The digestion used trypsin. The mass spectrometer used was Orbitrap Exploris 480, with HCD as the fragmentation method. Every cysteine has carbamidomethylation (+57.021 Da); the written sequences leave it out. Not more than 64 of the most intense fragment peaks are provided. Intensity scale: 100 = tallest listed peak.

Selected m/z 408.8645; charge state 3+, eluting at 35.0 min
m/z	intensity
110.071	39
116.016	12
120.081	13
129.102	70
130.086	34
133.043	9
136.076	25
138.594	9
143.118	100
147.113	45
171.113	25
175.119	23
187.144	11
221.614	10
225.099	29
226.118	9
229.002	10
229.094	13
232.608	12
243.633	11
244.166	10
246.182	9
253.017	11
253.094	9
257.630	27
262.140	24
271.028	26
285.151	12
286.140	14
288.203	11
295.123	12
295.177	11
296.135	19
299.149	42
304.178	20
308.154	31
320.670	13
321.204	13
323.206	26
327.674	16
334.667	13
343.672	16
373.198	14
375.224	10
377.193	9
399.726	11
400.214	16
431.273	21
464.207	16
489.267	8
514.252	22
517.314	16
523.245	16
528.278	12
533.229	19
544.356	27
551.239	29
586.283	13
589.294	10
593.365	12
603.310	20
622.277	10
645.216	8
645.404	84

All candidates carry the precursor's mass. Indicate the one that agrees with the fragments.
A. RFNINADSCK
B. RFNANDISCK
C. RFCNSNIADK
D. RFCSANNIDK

D, that is, RFCSANNIDK.

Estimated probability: 99%
Assignments:
y1-H2O+	129.102
y1+	147.113
y1-NH3+	130.086
b4+	551.239
y2+	262.140
y5+	603.310
b2+	304.178
b4-H2O+	533.229
a4+	523.245
b3+	464.207
imm F	120.081
y5-NH3+	586.283
b3++	232.608
b5+	622.277
y3+	375.224
imm C(cam)	133.043
y4+	489.267